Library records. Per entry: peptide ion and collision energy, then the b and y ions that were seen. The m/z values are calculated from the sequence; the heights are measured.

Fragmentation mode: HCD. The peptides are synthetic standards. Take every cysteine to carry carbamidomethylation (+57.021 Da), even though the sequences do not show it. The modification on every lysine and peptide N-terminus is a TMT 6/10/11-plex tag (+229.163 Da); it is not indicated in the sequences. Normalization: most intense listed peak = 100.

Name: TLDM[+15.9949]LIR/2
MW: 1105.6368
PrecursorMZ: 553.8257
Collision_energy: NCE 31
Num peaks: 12
175.119 65 y1
288.203 4 y2
331.218 11 b1
401.287 4 y3
444.302 5 b2
548.323 41 y4
559.329 100 b3
663.349 3 y5
706.364 21 b4
776.433 5 y6
819.448 31 b5
932.532 17 b6

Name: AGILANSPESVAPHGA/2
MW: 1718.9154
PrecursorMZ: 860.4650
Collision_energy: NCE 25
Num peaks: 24
284.135 20 y3
301.207 6 b1
358.229 2 b2
381.188 100 y4
452.225 29 y5
471.313 12 b3
551.294 2 y6
584.397 12 b4
638.326 9 y7
655.434 9 b5
769.477 9 b6
787.430 58 b14++
815.941 36 b15++
856.509 24 b7
864.421 8 y9
951.453 4 y10
1065.496 3 y11
1082.604 10 b9
1136.533 4 y12
1169.636 8 b10
1249.617 6 y13
1268.705 32 b11
1339.742 96 b12
1419.723 3 y15

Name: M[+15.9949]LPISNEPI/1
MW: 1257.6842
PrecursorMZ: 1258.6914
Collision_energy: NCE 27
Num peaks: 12
229.155 4 y2
377.206 17 b1
490.290 51 b2
559.272 1 y5
587.342 3 b3
700.427 41 b4
769.409 36 y7
787.459 17 b5
882.493 14 y8
901.501 23 b6
1030.544 100 b7
1127.597 3 b8

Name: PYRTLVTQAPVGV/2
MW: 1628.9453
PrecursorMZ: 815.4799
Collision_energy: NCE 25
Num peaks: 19
175.108 1 y2
274.176 2 y3
371.229 79 y4
442.266 20 y5
480.297 3 b6++
570.325 2 y6
594.851 15 b8++
630.369 60 b9++
646.387 2 b3
671.372 8 y7
678.896 22 b10++
728.430 100 b11++
756.940 46 b12++
770.441 2 y8
860.519 4 b5
959.588 19 b6
1060.635 4 b7
1188.694 12 b8
1259.731 51 b9

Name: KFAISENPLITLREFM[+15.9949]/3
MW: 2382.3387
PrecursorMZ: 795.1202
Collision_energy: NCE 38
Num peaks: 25
166.053 6 y1
294.218 10 b1++
313.122 3 y2
367.752 16 b2++
403.270 53 b3++
459.812 34 b4++
503.328 31 b5++
567.850 46 b6++
587.428 8 b1
598.265 2 y4
624.871 100 b7++
673.398 14 b8++
711.349 4 y5
729.940 16 b9++
734.497 5 b2
786.482 4 b10++
805.534 11 b3
812.397 14 y6
918.618 9 b4
925.481 15 y7
1005.650 4 b5
1038.565 5 y8
1134.692 7 b6
1135.618 10 y9
1248.735 13 b7

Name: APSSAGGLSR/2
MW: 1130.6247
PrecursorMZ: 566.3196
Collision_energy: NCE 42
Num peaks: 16
175.119 100 y1
262.151 7 y2
301.207 74 b1
416.220 5 y9++
432.257 29 y4
485.292 6 b3
489.278 4 y5
560.315 5 y6
572.324 16 b4
643.361 11 b5
647.347 15 y7
700.383 6 b6
734.379 12 y8
757.404 51 b7
831.432 90 y9
870.488 10 b8

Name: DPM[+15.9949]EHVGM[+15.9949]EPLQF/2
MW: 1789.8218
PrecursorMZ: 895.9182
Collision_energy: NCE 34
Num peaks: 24
166.086 7 y1
294.145 27 y2
345.197 100 b1
407.229 4 y3
442.250 3 b2
477.731 21 b6++
504.282 33 y4
506.242 44 b7++
579.760 24 b8++
589.285 8 b3
633.324 2 y5
644.281 38 b9++
692.807 15 b10++
718.328 18 b4
749.349 17 b11++
813.379 5 b12++
837.381 3 y7
855.387 28 b5
936.450 2 y8
954.455 11 b6
1011.477 4 b7
1073.508 1 y9
1158.512 2 b8
1287.555 3 b9

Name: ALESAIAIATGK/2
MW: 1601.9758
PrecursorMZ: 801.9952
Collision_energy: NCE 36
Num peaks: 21
301.207 100 b1
376.276 63 y1
414.291 55 b2
433.297 54 y2
534.345 62 y3
543.334 70 b3
605.382 82 y4
630.366 46 b4
701.403 77 b5
718.466 41 y5
789.503 55 y6
814.487 51 b6
885.524 46 b7
902.587 15 y7
973.624 8 y8
998.608 18 b8
1060.656 12 y9
1069.646 8 b9
1170.693 2 b10
1189.699 4 y10
1302.783 3 y11

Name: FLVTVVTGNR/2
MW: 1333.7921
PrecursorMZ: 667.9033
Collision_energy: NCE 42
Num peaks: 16
175.119 65 y1
289.162 6 y2
346.183 13 y3
377.239 100 b1
447.231 14 y4
490.323 60 b2
546.299 11 y5
589.391 37 b3
645.368 9 y6
690.439 47 b4
746.416 20 y7
789.507 21 b5
845.484 17 y8
888.576 7 b6
958.568 20 y9
989.623 2 b7

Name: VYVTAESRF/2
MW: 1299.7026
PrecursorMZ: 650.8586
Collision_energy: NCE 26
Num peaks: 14
166.086 3 y1
329.239 36 b1
409.219 100 y3
492.302 14 b2
568.319 50 b8++
591.370 17 b3
609.299 6 y5
692.418 14 b4
710.347 14 y6
763.455 17 b5
809.415 11 y7
892.498 89 b6
972.479 42 y8
979.530 6 b7

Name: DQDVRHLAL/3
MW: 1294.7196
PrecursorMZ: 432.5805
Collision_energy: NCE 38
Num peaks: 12
132.102 22 y1
203.139 12 y2
345.197 14 b1
422.230 100 b5++
473.256 8 b2
490.759 63 b6++
547.301 11 b7++
582.820 3 b8++
588.283 63 b3
609.383 2 y5
687.351 7 b4
843.452 8 b5

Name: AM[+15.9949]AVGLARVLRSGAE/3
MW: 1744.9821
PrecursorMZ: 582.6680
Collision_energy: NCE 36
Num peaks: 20
148.060 82 y1
219.098 41 y2
301.207 35 b1
363.151 12 y4
444.257 6 y8++
448.243 18 b2
479.775 12 y9++
508.300 18 b8++
519.280 53 b3
536.317 12 y10++
557.834 6 b9++
564.828 12 y11++
614.362 29 y12++
618.348 18 b4
632.336 47 y6
649.881 82 y13++
675.370 41 b5
731.405 59 y7
764.453 100 b13++
788.454 12 b6